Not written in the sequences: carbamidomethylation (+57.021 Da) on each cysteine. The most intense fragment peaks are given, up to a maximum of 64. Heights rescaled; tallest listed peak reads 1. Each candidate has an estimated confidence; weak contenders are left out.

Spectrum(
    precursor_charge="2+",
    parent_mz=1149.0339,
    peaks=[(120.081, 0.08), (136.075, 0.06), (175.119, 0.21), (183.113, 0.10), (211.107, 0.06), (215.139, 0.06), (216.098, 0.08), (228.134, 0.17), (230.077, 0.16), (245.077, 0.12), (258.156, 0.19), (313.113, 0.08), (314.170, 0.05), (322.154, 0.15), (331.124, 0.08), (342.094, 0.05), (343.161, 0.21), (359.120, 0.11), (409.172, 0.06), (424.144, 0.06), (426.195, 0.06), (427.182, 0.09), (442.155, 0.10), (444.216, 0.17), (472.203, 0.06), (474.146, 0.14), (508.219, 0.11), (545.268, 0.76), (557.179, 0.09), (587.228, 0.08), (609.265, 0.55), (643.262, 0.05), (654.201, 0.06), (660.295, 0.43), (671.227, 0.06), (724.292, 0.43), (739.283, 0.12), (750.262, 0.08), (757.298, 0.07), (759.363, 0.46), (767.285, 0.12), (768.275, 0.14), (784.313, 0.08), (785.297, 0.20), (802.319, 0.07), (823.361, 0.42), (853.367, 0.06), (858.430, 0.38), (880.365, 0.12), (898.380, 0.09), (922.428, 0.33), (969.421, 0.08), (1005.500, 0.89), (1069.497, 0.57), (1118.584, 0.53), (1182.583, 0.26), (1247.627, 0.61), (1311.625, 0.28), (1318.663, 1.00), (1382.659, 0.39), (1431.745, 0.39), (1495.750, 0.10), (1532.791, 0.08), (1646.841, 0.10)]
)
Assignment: LNDEDNTLAEIFVVDTGEM(+15.99)R
Estimated confidence: almost certain
Mods: oxidation on M19; Precursor mass error: +0.1 ppm; Matched intensity: 84%; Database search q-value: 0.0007; Observed mass: 2296.053 Da; Residues the ladder does not order: L1-N2, N6-T7, G17-E18
Peak assignments: 1318.663 y12-CH4SO, 1005.500 y9-CH4SO, 545.268 y5-CH4SO, 1247.627 y11-CH4SO, 1069.497 y9, 609.265 y5, 1118.584 y10-CH4SO, 759.363 y7-CH4SO, 724.292 y6, 660.295 y6-CH4SO, 823.361 y7, 1382.659 y12, 1431.745 y13-CH4SO, 858.430 y8-CH4SO, 922.428 y8, 1311.625 y11, 1182.583 y10, 343.161 b3, 175.119 y1, 785.297 b7-NH3, 258.156 y2-CH4SO, 228.134 b2, 322.154 y2, 474.146 int. NDED, 359.120 int. NDE, 508.219 y4, 1495.750 y13, 1646.841 y15-CH4SO, 898.380 b8-NH3, 784.313 b7-H2O, 313.113 int. DNT-H2O, 969.421 b9-NH3, 120.081 immonium F, 331.124 int. DNT, 1532.791 y14-CH4SO, 587.228 b5, 802.319 b7, 472.203 b4, 211.107 b2-NH3, 314.170 int. LAE

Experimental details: The study covers Spodoptera frugiperda and Trichoplusia ni. Cell pellets lysed by sonication in RapiGest, reduced/alkylated, TCA precipitated, LysC/trypsin digested, HLB desalted, offline high-pH RP fractionation into 10 pooled fractions; nanoLC-MS/MS DDA HCD on Orbitrap Fusion Lumos. Recorded for this sample: strain: Sf21; material: cells; extract: tryptic peptides, high pH reversed-phase prefractionated; method: MaxQuant Andromeda peak list, HCD FTMS. Peptides were produced with trypsin as the protease. Fragment peaks have been charge-reduced to 1+ wherever their charge could be determined.